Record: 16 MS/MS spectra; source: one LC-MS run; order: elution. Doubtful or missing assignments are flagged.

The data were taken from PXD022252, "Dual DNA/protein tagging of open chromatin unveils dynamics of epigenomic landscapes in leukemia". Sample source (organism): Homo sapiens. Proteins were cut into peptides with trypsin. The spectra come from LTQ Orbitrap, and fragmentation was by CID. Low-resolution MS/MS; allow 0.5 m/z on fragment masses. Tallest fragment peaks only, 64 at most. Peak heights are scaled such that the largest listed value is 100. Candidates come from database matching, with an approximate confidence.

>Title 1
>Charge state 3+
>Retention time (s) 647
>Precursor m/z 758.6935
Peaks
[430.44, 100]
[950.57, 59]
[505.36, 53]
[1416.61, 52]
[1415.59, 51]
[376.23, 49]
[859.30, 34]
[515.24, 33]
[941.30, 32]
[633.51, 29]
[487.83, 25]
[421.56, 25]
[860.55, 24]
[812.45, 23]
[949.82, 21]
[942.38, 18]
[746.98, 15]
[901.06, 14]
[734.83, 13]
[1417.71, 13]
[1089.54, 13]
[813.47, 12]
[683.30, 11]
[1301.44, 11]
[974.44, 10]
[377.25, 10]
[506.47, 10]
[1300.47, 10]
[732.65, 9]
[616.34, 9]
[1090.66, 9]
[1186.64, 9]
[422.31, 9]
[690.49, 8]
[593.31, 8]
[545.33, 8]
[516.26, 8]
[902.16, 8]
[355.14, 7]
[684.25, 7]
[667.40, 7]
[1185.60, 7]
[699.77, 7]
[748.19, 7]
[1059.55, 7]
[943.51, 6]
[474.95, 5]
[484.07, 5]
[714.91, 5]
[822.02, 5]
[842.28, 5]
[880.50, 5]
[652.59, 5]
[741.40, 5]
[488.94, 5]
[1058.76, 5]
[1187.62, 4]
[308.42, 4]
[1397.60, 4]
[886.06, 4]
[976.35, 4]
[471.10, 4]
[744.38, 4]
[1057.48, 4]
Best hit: (tmt)-PSTPAEEDEDDPEQEK(tmt)
Confidence: 0.99
Labelled peaks:
ion	m/z
y1	376.23
y1 13C	377.25
y5^2+	430.44
y6^2+	487.83
y2	505.36
y2 13C	506.47
b3	515.24
b3 13C	516.26
y7^2+	545.33
b9^2+	593.31
y3-NH3	616.34
y3	633.51
y9^2+	667.40
b5	683.30
y4-H2O	744.38
b6	812.45
b6 13C	813.47
y5	859.30
y13^2+	880.50
b7	941.30
b7 13C	942.38
b15^2+	949.82
y6 or y15^2+	974.44
y7	1089.54
y7 13C	1090.66
b9	1185.60
b10	1300.47
b11-H2O	1397.60
b11	1415.59
b11 13C	1416.61

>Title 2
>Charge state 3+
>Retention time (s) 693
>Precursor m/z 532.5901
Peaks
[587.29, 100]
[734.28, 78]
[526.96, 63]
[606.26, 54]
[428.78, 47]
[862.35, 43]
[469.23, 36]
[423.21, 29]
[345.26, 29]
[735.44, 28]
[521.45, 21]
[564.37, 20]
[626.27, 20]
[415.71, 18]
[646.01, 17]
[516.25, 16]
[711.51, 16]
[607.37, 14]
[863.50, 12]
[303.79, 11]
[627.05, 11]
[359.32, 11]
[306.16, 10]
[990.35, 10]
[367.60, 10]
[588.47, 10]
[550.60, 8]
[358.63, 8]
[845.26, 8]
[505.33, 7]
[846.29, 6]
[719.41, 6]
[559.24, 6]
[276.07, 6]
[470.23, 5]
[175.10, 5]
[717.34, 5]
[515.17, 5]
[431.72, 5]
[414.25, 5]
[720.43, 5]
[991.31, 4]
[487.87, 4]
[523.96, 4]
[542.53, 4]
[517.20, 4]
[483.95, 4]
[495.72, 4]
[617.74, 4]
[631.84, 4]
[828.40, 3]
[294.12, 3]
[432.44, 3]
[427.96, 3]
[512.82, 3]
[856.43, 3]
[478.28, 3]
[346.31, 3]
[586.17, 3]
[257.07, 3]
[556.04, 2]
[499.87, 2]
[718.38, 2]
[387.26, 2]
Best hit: (tmt)-N(deam)GNAFQQHYMR
Confidence: 0.98
Labelled peaks:
ion	m/z
y1	175.10
y4^2+	303.79
y2	306.16
b1	345.26
b5-H2O^2+ or y5-H2O^2+	358.63
y5^2+ or b5^2+	367.60
y3	469.23
y3 13C	470.23
b7^2+	495.72
y7^2+	505.33
b3	516.25
b3 13C	517.20
precursor-H2O^3+	526.96
a4	559.24
b8^2+	564.37
b4	587.29
b4 13C	588.47
y4	606.26
y4 13C	607.37
y10^2+	626.27
b9^2+	646.01
b10^2+	711.51
y5	734.28
y5 13C	735.44
y6	862.35
y6 13C	863.50
b7	990.35
b7 13C	991.31

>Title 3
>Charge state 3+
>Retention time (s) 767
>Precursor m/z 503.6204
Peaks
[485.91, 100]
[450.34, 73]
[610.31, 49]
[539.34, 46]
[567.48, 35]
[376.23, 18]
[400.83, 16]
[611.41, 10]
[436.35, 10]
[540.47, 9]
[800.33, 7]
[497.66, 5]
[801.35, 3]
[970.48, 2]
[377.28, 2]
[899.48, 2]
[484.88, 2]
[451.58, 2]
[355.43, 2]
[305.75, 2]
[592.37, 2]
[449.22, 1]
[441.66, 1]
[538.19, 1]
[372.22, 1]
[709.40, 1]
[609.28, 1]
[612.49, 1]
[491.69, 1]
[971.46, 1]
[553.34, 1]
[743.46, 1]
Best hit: (tmt)-N(deam)GVNQGVAYK(tmt)
Confidence: 0.90
Alternative assignments: (tmt)-NGVN(deam)QGVAYK(tmt) [0.05]
Same sequence; the site is what is uncertain.
Labelled peaks for the leading candidate:
ion	m/z
y1	376.23
y1 13C	377.28
b6^2+	400.83
b7^2+	450.34
b8^2+	485.91
precursor-H2O^3+	497.66
y2	539.34
y2 13C	540.47
b9^2+	567.48
y3	610.31
y3 13C	611.41
b6	800.33
b6 13C	801.35
b7	899.48
b8	970.48
b8 13C	971.46

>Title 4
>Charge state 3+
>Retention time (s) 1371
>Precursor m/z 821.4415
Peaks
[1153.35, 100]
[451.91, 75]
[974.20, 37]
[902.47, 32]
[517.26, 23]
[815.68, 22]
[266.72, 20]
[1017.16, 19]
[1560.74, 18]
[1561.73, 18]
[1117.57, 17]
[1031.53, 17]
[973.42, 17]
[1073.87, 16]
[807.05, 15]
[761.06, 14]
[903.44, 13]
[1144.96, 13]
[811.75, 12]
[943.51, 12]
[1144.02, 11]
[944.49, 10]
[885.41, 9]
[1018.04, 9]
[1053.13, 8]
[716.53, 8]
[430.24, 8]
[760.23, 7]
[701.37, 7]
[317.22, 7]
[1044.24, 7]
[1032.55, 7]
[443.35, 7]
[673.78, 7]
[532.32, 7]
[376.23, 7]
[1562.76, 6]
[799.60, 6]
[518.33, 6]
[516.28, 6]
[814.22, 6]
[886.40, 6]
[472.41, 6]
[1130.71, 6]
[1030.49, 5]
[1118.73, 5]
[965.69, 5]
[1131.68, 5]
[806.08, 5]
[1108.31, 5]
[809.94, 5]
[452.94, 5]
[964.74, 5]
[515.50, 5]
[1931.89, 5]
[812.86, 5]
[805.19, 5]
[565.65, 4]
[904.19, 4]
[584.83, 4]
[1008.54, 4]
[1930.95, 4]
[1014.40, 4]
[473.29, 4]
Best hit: (tmt)-SLSPSLESSSQVEPGTDRK(tmt)
Confidence: 0.99
Labelled peaks:
ion	m/z
y2^2+	266.72
b1	317.22
y1	376.23
b2	430.24
y6^2+	451.91
b3	517.26
b3 13C	518.33
y2	532.32
b5	701.37
b12^2+	716.53
y12^2+	760.23
precursor-H2O^3+	815.68
y6-NH3	885.41
y6-NH3 13C	886.40
y6	902.47
y6 13C	903.44
b7	943.51
y16^2+	973.42
y17^2+	1017.16
b8	1030.49
y7	1031.53
y7 13C	1032.55
b18^2+	1044.24
y18^2+	1073.87
b9	1117.57
b9 13C	1118.73
y8	1130.71
y8 13C	1131.68
b13	1560.74
b13 13C	1561.73
b17	1930.95
b17 13C	1931.89

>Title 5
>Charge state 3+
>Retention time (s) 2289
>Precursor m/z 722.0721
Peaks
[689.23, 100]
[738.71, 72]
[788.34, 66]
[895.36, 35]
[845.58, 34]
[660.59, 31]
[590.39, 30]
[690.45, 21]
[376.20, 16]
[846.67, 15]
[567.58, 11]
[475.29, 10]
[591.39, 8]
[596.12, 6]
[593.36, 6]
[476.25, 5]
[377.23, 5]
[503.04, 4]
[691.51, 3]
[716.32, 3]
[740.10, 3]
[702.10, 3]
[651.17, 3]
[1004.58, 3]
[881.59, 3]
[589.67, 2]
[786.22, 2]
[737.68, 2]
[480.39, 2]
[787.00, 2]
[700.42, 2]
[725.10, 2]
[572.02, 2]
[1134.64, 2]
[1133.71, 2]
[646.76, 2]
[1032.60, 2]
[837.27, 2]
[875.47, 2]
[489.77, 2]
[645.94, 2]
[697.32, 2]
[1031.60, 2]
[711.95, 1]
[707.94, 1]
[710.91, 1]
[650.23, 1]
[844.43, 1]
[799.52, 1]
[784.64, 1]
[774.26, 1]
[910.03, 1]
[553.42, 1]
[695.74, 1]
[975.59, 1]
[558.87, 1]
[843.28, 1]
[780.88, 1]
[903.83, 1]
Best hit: (tmt)-HLLGPQEEGEGVVDVK(tmt)
Confidence: 0.99
Labelled peaks:
ion	m/z
y1	376.20
y1 13C	377.23
y2	475.29
b2	480.39
b7^2+	503.04
b8^2+	567.58
y3	590.39
y3 13C	591.39
b3	593.36
b9^2+	596.12
b10^2+	660.59
y4 or b11^2+	689.23
y11-H2O^2+	700.42
precursor-H2O^3+	716.32
b12^2+	738.71
y5	788.34
y6 or b14^2+	845.58
b15^2+	895.36
b7	1004.58

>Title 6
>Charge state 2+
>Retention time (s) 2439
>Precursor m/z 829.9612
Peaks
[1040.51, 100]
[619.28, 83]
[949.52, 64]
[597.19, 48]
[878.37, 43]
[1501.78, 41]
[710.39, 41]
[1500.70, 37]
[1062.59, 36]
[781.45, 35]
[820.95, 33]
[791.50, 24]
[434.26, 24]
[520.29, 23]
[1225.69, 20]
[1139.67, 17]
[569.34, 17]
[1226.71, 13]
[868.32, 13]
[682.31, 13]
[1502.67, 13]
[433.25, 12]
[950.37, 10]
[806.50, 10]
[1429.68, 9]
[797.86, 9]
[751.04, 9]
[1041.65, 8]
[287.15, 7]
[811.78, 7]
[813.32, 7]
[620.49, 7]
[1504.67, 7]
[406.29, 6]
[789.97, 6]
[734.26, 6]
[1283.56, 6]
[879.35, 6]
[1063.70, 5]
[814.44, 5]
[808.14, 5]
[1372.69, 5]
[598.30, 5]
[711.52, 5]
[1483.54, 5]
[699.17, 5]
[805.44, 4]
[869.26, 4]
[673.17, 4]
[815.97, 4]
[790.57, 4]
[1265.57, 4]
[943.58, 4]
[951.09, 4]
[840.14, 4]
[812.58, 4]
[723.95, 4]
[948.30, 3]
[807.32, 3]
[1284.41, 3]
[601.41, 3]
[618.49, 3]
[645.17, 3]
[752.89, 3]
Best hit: (tmt)-GFYIASGDVSGK(tmt)
Confidence: 0.99
Labelled peaks:
ion	m/z
b1	287.15
a2	406.29
y2	433.25
b2	434.26
y3	520.29
a3	569.34
b3	597.19
b3 13C	598.30
y4-H2O	601.41
y4	619.28
a4	682.31
b4	710.39
b4 13C	711.52
b5	781.45
y6	791.50
precursor-H2O^2+	820.95
b6	868.32
b6 13C	869.26
y7	878.37
y7 13C	879.35
y8	949.52
y8 13C	950.37
b8	1040.51
b8 13C	1041.65
y9	1062.59
y9 13C	1063.70
b9	1139.67
y10	1225.69
b11-H2O	1265.57
b11	1283.56
b11 13C	1284.41
y11	1372.69

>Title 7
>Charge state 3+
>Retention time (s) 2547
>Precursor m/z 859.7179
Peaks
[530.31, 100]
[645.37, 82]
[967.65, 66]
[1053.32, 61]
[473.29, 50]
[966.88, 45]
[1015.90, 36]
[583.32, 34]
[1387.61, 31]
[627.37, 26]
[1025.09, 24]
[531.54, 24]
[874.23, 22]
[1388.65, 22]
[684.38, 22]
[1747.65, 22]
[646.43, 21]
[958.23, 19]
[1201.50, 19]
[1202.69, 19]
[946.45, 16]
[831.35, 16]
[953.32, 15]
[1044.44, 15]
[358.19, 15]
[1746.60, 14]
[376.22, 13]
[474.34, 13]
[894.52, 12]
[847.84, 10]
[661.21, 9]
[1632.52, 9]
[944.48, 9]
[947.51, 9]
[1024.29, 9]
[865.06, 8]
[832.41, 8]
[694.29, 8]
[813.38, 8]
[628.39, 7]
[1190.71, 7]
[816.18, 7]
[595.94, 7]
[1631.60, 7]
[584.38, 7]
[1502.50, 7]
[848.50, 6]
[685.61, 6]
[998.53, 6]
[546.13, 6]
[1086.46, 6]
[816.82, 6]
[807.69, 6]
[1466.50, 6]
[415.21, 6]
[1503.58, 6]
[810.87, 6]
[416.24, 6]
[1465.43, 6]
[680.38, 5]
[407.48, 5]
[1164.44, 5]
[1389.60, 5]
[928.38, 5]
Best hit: (tmt)-QGPATGDDDDWDEDWDGPK(tmt)
Confidence: 0.99
Labelled peaks:
ion	m/z
b1	358.19
y1	376.22
b2	415.21
y2	473.29
y2 13C	474.34
y3	530.31
b4	583.32
b4 13C	584.38
y8^2+	595.94
y4-H2O	627.37
y4	645.37
y4 13C	646.43
b5	684.38
b11^2+	694.29
y5-H2O	813.38
b13^2+	816.18
y5	831.35
y5 13C	832.41
b14-H2O^2+	865.06
b14^2+	874.23
y6-H2O	928.38
y6	946.45
b15^2+	966.88
b16^2+	1024.29
b17^2+	1053.32
b9	1086.46
y8	1190.71
b10	1201.50
b11	1387.61
b11 13C	1388.65
b12	1502.50
b12 13C	1503.58
b13	1631.60
b14	1746.60

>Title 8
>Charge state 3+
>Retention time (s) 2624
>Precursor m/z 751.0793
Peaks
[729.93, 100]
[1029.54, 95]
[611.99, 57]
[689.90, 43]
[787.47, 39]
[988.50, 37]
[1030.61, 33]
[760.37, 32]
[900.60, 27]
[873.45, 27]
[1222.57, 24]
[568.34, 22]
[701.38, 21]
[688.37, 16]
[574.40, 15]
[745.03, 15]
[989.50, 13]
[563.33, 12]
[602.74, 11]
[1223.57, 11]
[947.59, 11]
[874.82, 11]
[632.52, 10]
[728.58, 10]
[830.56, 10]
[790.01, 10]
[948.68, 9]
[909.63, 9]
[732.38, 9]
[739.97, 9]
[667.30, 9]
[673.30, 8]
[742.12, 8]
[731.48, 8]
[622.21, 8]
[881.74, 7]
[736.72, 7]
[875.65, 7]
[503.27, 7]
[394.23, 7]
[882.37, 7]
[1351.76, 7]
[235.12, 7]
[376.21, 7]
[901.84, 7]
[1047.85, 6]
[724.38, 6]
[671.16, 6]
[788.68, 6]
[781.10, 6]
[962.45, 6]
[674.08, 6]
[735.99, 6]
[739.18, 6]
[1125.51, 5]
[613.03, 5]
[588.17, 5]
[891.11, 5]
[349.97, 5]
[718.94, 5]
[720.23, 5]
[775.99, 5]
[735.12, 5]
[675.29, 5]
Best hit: (tmt)-QTTQVIEPHDISVALNTR
Confidence: 0.99
Labelled peaks:
ion	m/z
y4	503.27
y10^2+	563.33
y5	574.40
y11^2+	611.99
b9^2+	632.52
y12-H2O^2+	667.30
y6	673.30
b4	688.37
b10^2+	689.90
precursor-H2O^3+	745.03
y7	760.37
b5	787.47
b12^2+	790.01
b13-H2O^2+	830.56
y8	873.45
b14^2+	874.82
b6	900.60
y17^2+	947.59
y9 or b16^2+	988.50
b7	1029.54
b7 13C	1030.61
y10	1125.51
y11	1222.57
y11 13C	1223.57
y12	1351.76

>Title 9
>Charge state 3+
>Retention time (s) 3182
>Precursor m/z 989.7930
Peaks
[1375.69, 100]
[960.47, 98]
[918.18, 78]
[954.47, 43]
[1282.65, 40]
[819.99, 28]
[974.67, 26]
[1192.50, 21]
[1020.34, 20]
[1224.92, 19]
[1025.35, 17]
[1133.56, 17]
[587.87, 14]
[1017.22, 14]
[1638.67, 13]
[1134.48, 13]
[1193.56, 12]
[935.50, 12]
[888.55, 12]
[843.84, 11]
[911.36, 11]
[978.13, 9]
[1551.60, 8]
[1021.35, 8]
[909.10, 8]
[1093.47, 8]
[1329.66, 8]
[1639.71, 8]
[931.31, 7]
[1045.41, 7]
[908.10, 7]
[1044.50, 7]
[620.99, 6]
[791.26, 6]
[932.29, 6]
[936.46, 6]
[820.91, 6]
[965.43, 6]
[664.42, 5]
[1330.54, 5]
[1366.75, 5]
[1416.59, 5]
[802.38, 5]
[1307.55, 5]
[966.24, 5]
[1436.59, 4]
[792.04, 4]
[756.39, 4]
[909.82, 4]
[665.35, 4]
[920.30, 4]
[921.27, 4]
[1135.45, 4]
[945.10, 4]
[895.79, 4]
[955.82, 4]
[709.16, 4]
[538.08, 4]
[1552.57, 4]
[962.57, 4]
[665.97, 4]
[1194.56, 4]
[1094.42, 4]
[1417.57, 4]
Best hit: (tmt)-AVYDEQGTVDEDSPVLTQDRDWEA
Confidence: 0.90
Labelled peaks:
ion	m/z
y6	791.26
b13^2+	819.99
y15^2+	888.55
b15-H2O^2+	909.10
b15^2+	918.18
b6	935.50
b6 13C	936.46
b16-H2O^2+	965.43
b16^2+	974.67
y18^2+	1017.22
y8	1020.34
y8 13C	1021.35
b17^2+	1025.35
b8	1093.47
b8 13C	1094.42
y9	1133.56
y9 13C	1134.48
b9	1192.50
b9 13C	1193.56
b20^2+	1224.92
b10	1307.55
y11	1329.66
y11 13C	1330.54
y12	1416.59
y12 13C	1417.57
b11	1436.59
b12	1551.60
b12 13C	1552.57
b13	1638.67
b13 13C	1639.71

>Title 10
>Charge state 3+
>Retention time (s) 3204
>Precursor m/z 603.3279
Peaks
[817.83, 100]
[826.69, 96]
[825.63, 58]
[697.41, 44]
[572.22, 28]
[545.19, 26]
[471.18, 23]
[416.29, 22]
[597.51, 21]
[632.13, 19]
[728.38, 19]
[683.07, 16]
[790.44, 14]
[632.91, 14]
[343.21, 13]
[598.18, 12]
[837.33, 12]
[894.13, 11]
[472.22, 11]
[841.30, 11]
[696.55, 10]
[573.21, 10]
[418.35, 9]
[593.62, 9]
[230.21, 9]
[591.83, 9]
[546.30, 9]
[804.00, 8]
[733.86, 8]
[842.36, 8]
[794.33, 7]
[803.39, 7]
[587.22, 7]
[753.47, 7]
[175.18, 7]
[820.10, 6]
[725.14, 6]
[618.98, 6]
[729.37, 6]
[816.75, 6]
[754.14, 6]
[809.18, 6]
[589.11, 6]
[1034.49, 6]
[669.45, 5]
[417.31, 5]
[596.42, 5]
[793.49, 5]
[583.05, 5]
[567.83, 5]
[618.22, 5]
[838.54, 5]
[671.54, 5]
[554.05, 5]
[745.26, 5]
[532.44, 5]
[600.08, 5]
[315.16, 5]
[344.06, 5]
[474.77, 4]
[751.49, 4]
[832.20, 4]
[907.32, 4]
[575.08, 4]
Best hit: (tmt)-LQEAGILSAEELQR, carrying a sodium ion in place of a proton (+21.982 Da) at an undetermined site
Confidence: 0.90
Labelled peaks:
ion	m/z
y1	175.18
a1	315.16
b1	343.21
y3	416.29
y3 13C	417.31
b2	471.18
y4	545.19
y4 13C	546.30
a3	572.22
precursor-H2O^3+	597.51
b10^2+	632.13
y12^2+	669.45
b4	671.54
b5	728.38
b5 13C	729.37
y13^2+	733.86
b12^2+	753.47
b13^2+	817.83
y7-NH3	837.33
b6	841.30

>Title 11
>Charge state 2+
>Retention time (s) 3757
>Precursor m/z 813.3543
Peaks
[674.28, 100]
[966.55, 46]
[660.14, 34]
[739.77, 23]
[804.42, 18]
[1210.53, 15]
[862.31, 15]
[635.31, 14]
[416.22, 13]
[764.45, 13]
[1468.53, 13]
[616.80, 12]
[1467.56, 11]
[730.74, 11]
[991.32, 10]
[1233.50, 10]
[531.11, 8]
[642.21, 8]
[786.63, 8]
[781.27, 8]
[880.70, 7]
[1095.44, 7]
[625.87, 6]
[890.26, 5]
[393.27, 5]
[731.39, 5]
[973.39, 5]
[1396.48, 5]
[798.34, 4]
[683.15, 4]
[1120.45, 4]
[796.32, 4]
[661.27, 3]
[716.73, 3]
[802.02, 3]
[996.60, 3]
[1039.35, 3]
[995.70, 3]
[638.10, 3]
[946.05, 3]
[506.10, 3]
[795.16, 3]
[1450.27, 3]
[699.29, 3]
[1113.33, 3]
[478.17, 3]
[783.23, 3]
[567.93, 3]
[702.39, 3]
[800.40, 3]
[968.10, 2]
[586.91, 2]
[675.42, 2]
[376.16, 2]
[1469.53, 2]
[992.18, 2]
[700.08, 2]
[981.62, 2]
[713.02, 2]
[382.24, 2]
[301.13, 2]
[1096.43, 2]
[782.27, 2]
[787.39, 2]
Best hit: (tmt)-YLEESDEDDLF with a sodium ion in place of a proton (+21.982 Da) (unlocalised)
Confidence: 0.90
Labelled peaks:
ion	m/z
b1	393.27
y3	416.22
y4	531.11
b3	635.31
y5-H2O	642.21
y5	660.14
y5 13C	661.27
b4	764.45
precursor-H2O^2+	804.42
y7	862.31
b6	966.55
y8-H2O	973.39
y8	991.32
y8 13C	992.18
b7	1095.44
b7 13C	1096.43
y9	1120.45
b8	1210.53
y10	1233.50

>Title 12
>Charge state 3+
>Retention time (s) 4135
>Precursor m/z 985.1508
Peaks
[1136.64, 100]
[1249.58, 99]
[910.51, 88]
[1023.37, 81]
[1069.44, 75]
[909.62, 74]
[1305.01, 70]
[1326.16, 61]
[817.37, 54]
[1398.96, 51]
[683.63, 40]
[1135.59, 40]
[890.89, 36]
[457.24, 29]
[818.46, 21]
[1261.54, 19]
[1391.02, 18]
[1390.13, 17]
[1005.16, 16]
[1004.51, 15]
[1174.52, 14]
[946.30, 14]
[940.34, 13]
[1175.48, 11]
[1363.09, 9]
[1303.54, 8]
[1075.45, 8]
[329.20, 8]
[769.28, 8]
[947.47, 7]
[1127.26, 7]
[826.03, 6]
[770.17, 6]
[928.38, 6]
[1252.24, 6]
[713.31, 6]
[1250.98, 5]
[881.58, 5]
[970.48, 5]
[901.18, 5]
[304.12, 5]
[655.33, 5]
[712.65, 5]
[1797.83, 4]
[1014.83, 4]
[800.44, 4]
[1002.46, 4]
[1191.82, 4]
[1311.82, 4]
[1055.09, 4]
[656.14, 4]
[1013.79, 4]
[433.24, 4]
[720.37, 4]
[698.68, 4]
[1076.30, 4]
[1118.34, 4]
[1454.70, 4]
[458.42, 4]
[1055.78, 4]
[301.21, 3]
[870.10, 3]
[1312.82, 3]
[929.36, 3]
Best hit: (tmt)-VQPEPEPEPGLLLEVEEPGTEEER, carrying a sodium ion in place of a proton (+21.982 Da) at an undetermined site
Confidence: 0.90
Labelled peaks:
ion	m/z
a1	301.21
y2	304.12
b1	329.20
y3	433.24
b2	457.24
b2 13C	458.42
b4	683.63
y6	720.37
y7-NH3	800.44
y7	817.37
y7 13C	818.46
b13^2+	826.03
b14^2+	890.89
b6	909.62
y8-H2O	928.38
b15^2+	940.34
y8	946.30
y8 13C	947.47
b16^2+	1004.51
y18^2+	1023.37
b17^2+	1069.44
y9	1075.45
y9 13C	1076.30
y10	1174.52
y10 13C	1175.48
y22^2+	1249.58
b21-H2O^2+	1252.24
b21^2+	1261.54
y11	1303.54
b10	1311.82
b10 13C	1312.82
b23^2+	1390.13

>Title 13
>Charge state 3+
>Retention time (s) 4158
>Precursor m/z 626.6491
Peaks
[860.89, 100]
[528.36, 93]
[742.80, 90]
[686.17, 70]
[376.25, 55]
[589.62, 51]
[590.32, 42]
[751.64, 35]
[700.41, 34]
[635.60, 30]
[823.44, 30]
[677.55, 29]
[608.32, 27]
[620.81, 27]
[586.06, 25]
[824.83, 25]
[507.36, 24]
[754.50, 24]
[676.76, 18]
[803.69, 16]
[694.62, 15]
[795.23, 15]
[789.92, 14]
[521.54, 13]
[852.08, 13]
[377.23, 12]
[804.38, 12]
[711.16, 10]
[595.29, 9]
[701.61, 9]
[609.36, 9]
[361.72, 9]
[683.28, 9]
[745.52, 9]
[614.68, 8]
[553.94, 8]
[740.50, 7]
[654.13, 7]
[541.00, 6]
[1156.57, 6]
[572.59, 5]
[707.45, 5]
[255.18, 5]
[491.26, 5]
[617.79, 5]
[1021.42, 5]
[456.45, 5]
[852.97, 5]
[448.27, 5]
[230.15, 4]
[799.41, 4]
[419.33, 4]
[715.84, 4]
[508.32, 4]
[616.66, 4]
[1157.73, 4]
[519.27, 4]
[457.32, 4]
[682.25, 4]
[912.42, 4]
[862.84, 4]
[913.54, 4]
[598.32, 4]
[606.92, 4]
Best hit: (tmt)-FAFVEFADQNSVPR with a sodium ion in place of a proton (+21.982 Da); the site is not settled
Confidence: 0.90
Labelled peaks:
ion	m/z
y2-NH3	255.18
y7^2+	419.33
b2	448.27
y9-H2O^2+	519.27
b7^2+	521.54
y9^2+	528.36
b8^2+	589.62
b3	595.29
precursor-H2O^3+	620.81
b9^2+	654.13
y6-NH3	683.28
b4	694.62
y6	700.41
b10^2+	711.16
y12^2+	715.84
b11-H2O^2+	745.52
y13^2+	751.64
b11^2+	754.50
b12^2+	804.38
b5	823.44

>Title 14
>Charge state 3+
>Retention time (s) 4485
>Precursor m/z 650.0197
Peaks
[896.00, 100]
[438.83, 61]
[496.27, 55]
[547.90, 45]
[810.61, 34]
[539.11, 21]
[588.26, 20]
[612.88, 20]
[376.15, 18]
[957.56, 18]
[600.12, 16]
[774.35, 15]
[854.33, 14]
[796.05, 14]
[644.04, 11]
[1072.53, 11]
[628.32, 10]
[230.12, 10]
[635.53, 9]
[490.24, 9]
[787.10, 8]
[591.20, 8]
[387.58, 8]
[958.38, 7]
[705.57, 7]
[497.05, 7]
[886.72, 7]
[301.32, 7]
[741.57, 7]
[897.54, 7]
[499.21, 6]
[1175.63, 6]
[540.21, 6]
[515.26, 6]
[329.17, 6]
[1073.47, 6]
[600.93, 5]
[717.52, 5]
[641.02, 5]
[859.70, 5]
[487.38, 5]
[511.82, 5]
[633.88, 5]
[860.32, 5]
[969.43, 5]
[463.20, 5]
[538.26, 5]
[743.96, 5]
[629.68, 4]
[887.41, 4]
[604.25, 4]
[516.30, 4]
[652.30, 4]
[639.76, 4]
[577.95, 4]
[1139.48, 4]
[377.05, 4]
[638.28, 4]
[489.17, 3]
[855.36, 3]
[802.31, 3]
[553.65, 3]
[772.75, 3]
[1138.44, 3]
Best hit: (tmt)-VWILTDDSDIYK(tmt) with a sodium ion in place of a proton (+21.982 Da); the site is not settled
Confidence: 0.90
Labelled peaks:
ion	m/z
b1	329.17
y1	376.15
y1 13C	377.05
y6^2+	496.27
b2	515.26
b7^2+	547.90
y7^2+	553.65
b8^2+	591.20
y8^2+	604.25
b3	628.32
precursor-H2O^3+	644.04
y3	652.30
b11^2+	787.10
y11^2+	810.61
y5	854.33
y5 13C	855.36
b6	957.56
b6 13C	958.38

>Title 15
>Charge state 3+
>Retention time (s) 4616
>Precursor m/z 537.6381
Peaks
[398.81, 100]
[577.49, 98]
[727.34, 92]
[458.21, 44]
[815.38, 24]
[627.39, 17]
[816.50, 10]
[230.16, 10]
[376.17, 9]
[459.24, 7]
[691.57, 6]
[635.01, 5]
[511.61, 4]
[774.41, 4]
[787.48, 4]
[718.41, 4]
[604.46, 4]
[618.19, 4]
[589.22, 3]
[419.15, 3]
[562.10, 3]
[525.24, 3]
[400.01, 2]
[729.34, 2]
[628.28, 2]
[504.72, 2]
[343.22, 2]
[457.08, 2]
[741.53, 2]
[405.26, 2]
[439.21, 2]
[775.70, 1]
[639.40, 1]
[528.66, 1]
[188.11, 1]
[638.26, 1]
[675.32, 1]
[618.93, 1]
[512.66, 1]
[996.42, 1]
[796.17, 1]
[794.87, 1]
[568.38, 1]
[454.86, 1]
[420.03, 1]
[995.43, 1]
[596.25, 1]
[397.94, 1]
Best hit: unassigned

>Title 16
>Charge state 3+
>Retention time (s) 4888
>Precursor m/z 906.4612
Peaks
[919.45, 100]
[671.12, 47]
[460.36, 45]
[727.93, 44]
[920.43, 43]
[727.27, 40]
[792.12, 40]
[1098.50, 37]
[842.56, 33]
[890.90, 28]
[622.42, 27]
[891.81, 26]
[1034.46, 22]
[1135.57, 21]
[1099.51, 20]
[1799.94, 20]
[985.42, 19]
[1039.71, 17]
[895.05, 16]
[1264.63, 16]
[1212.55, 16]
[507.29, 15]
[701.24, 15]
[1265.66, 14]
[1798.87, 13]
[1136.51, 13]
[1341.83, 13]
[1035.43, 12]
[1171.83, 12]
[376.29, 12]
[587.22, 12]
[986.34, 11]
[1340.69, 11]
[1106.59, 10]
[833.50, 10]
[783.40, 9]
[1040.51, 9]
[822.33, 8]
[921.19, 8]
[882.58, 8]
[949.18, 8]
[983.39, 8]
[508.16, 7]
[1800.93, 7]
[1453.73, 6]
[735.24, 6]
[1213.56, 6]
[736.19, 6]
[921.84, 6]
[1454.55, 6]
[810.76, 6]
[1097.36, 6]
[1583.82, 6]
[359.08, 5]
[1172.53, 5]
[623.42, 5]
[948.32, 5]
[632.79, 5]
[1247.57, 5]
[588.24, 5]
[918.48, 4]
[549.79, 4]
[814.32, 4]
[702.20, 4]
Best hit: (tmt)-EDLN(-nh3)GPFLNQLETDPSLDMK(tmt)
Confidence: 0.55
Alternative assignments: anything else [0.45]
Labelled peaks:
ion	m/z
b1	359.08
y1	376.29
y6^2+	460.36
y2	507.29
b8^2+	549.79
b3	587.22
b3 13C	588.24
y3	622.42
y3 13C	623.42
y9^2+	632.79
b10^2+	671.12
b11^2+	727.27
y4	735.24
b12-H2O^2+ or b12-NH3^2+	783.40
b12^2+	792.12
y5	822.33
b13-H2O^2+	833.50
b13^2+	842.56
b14-H2O^2+	890.90
y6	919.45
y6 13C	920.43
b15^2+	948.32
b7	985.42
b7 13C	986.34
y7	1034.46
y7 13C	1035.43
b17-H2O^2+	1039.71
b8	1098.50
b8 13C	1099.51
y8	1135.57
y8 13C	1136.51
b19^2+ or y19-NH3^2+	1171.83
b9	1212.55
b9 13C	1213.56
y9-NH3	1247.57
y9	1264.63
y9 13C	1265.66
b10	1340.69
b11	1453.73
b11 13C	1454.55
b14	1798.87